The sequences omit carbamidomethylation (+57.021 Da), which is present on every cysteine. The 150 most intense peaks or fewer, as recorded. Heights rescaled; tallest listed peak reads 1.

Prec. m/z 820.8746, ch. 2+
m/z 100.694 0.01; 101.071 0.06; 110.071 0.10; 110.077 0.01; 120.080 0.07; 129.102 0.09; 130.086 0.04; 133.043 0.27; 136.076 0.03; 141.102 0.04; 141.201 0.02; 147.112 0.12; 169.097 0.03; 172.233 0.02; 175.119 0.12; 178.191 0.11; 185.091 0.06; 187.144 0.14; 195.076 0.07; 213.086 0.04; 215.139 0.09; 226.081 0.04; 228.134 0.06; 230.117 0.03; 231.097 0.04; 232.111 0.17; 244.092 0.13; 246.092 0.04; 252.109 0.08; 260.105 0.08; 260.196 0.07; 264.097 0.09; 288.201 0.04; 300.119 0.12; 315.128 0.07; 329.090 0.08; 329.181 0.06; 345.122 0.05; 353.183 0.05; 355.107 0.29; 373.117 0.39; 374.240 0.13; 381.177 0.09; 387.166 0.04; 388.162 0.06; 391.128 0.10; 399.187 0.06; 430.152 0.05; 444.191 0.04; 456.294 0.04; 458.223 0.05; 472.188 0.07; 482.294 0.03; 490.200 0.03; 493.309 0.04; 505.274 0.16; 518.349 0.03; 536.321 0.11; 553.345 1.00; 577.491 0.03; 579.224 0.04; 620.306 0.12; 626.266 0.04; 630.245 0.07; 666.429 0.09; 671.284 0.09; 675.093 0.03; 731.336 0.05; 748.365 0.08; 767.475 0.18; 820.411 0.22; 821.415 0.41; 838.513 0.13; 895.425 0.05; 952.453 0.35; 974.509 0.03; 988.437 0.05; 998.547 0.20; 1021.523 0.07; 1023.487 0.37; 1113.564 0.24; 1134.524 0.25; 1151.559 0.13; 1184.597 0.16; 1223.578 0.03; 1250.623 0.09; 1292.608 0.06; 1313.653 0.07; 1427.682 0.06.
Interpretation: ETCVQAGFQDMNIK (99%)
Modifications: only the fixed ones
Elemental formula: C68H109N19O24S2
Mass error: +0.7 ppm
Intensity explained: 35%
Backbone bonds with an ion: 12 of 13
Neutral mass: 1639.735 Da
Stretches of unproven order: E1-T2
Assigned peaks: y1 (147.112) | y2 (260.196) | y3 (374.240) | y4 (505.274) | y5 (620.306) | y6 (748.365) | y7 (895.425) | y8 (952.453) | y9 (1023.487) | y10 (1151.559) | y11 (1250.623) | b2 (231.097) | b3 (391.128) | b4 (490.200) | y1-H2O (129.102) | y1-NH3 (130.086) | y6-NH3 (731.336) | y10-NH3 (1134.524) | b2-H2O (213.086) | b3-H2O (373.117) | b4-H2O (472.188) | b6-H2O (671.284) | CVQ internal (388.162) | immonium Q (101.071) | immonium F (120.080) | immonium C(cam) (133.043)

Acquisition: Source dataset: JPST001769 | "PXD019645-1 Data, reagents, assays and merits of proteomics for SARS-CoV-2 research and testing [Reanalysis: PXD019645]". The protein sample was treated with trypsin for digestion. Instrument of acquisition: Orbitrap Fusion Lumos.